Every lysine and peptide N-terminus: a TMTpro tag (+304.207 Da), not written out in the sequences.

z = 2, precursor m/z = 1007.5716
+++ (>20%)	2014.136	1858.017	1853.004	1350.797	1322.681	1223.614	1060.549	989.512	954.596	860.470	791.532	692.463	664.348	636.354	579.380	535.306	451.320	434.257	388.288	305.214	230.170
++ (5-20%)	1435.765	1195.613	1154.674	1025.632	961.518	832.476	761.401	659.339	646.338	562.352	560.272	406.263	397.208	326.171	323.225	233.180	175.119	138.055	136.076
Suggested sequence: ETEPVEAYVIQK - 99%
Modified residues: only the fixed ones; Elemental formula: C79[13C]14H150N16[15N]4O28; Precursor error: +0.3 ppm; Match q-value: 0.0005; Protein: Microtubule-associated protein 1B (MAP1B, P46821); Position in protein: 869-880; Species: Homo sapiens; Measured neutral mass: 2013.129 Da
Interpreted peaks: 136.08 [imm(Y)], 305.21 [whole tag], 326.17 [internal-EPV], 397.21 [internal-PVEA], 406.26 [a1+], 434.26 [b1+], 451.32 [y1+], 535.31 [b2+], 560.27 [internal-PVEAY], 562.35 [y2-NH3+], 579.38 [y2+], 636.35 [a3+], 646.34 [b3-H2O+], 659.34 [internal-PVEAYV], 664.35 [b3+], 692.46 [y3+], 761.40 [b4+], 791.53 [y4+], 832.48 [a5+], 860.47 [b5+], 954.60 [y5+], 961.52 [a6+], 989.51 [b6+], 1025.63 [y6+], 1060.55 [b7+], 1154.67 [y7+], 1195.61 [a8+], 1223.61 [b8+], 1322.68 [b9+], 1350.80 [y9+], 1435.77 [b10+], 2014.14 [precursor+]

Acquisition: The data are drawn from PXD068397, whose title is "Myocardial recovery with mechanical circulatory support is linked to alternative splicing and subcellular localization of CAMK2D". Origin (species): Homo sapiens. The peptides result from digestion with trypsin. The instrument was Q Exactive HF-X. Charge deconvolution was applied to those fragments whose charge was readable.